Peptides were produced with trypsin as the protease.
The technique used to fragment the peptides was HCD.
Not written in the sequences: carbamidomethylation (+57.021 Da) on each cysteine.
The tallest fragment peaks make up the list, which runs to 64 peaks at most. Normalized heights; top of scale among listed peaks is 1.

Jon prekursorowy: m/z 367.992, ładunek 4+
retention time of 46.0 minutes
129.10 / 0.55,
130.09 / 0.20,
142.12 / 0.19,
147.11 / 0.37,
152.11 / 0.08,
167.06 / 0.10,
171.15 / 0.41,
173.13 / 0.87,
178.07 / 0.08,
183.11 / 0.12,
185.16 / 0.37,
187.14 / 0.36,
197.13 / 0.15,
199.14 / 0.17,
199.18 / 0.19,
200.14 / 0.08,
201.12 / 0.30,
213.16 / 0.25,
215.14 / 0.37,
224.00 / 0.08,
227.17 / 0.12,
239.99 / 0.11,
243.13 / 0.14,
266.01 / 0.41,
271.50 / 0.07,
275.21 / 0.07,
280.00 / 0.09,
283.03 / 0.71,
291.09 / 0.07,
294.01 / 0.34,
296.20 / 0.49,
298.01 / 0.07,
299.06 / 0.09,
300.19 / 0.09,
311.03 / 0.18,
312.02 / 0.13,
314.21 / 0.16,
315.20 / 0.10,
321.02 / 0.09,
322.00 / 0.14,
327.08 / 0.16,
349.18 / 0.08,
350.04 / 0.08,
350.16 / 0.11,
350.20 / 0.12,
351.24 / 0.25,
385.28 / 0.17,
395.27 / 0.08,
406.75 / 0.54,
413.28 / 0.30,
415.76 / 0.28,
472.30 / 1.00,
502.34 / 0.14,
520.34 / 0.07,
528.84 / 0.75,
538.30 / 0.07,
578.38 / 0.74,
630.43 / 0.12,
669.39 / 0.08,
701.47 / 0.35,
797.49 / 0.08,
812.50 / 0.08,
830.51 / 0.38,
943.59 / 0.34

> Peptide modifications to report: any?
None.

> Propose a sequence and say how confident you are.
{"LTVVILEAKNLKK": "99%"}

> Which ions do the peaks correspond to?
129.10 = y1-18, 130.09 = y1-17, 147.11 = y1, 171.15 = int. VV-28, 173.13 = int. TV-28, 183.11 = int. TV-18, 185.16 = int. VI-28, 187.14 = a2, 197.13 = b2-18, 199.14 = int. VV, 199.18 = int. IL-28, 200.14 = int. AK, 201.12 = int. TV, 213.16 = int. VI, 215.14 = b2, 227.17 = int. IL, 243.13 = int. LE, 275.21 = y2, 296.20 = b3-18, 300.19 = int. TVV, 314.21 = b3, 315.20 = y8^3, 351.24 = y6^2, 385.28 = a4, 395.27 = b4-18, 406.75 = y7-18^2, 413.28 = b4, 415.76 = y7^2, 472.30 = y8^2, 502.34 = y4, 528.84 = y9^2, 578.38 = y10^2, 630.43 = y5, 701.47 = y6, 812.50 = y7-18, 830.51 = y7, 943.59 = y8